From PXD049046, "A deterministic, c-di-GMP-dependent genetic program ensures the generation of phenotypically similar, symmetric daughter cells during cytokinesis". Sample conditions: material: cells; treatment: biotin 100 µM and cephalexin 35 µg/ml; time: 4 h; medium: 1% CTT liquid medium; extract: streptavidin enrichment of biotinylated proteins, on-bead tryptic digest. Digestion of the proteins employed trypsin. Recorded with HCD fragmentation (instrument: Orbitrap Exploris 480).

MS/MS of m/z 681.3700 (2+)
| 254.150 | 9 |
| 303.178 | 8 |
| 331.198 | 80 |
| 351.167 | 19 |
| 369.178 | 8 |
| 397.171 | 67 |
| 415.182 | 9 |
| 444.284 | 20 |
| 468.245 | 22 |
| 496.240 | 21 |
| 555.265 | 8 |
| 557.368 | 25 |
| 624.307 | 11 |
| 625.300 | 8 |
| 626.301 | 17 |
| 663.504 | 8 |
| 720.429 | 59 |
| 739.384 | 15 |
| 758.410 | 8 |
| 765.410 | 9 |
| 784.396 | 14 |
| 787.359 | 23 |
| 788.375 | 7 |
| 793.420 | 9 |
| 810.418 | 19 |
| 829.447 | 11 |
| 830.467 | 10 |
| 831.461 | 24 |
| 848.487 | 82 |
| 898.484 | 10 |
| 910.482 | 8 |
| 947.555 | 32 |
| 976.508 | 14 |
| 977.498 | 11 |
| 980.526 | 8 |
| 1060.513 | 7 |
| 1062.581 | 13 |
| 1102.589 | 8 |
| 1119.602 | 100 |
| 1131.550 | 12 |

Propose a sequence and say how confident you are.
ELGDVQYLLSPK
Reliability: 99%
Other possibilities: n/a

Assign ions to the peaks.
- 331.198: y3
- 444.284: y4
- 557.368: y5
- 720.429: y6
- 848.487: y7
- 947.555: y8
- 1062.581: y9
- 1119.602: y10
- 415.182: b4
- 831.461: y7-17
- 397.171: b4-18
- 496.240: b5-18
- 787.359: b7-18
Another precursor seems to contribute: GRGDEVLGFEAVALAHDGAR/3 at m/z 680.68, with y3 303.178, y5 555.265, y6 626.301, y7 739.384, b8 784.396, y8 810.418, y10 980.526, b11 1131.550